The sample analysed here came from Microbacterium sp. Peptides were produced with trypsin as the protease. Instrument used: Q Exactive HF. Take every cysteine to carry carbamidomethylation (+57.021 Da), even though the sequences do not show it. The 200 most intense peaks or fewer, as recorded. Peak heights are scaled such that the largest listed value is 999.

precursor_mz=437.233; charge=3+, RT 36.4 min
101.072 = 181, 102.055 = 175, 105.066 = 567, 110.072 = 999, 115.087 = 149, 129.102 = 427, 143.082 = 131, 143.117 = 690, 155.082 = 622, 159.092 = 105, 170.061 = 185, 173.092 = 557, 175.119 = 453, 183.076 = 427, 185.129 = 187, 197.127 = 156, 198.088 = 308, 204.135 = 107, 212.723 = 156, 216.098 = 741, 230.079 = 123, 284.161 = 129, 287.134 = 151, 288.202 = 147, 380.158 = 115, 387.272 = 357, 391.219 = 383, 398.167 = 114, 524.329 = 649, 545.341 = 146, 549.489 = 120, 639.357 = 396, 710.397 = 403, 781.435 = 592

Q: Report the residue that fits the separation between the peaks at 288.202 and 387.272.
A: The distance between the peaks is 99.070, which fits the residue mass of valine (V), 99.068.

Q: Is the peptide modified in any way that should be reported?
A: No reportable modification.

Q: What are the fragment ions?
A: y1 +R (175.119) | y2 +L (288.202) | y3 +V (387.272) | y4 +H (524.329) | y5 +D (639.357) | y6 +A (710.397) | y7 +A (781.435) | y7 2+ (391.219) | b2-H2O (183.076) | b4-H2O (398.167) | a1 (102.055) | a2 (173.092) | internal-AA-CO (115.087) | internal-AA (143.082) | internal-IA (185.129) | internal-SQ-H2O (198.088) | internal-SQ (216.098) | internal-ASQ (287.134) | immonium Q (101.072) | immonium H (110.072)

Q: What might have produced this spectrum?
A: EASQIAADHVLR (very high)

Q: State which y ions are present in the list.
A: y1, y2, y3, y4, y5, y6 and y7.

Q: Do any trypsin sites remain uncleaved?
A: Missed sites: 0.

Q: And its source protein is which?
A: Phosphoenolpyruvate carboxylase (ppc, A0A4Y4BB56, Microbacterium maritypicum), residues 296 to 307 (not unique: other genes encoding it, 1).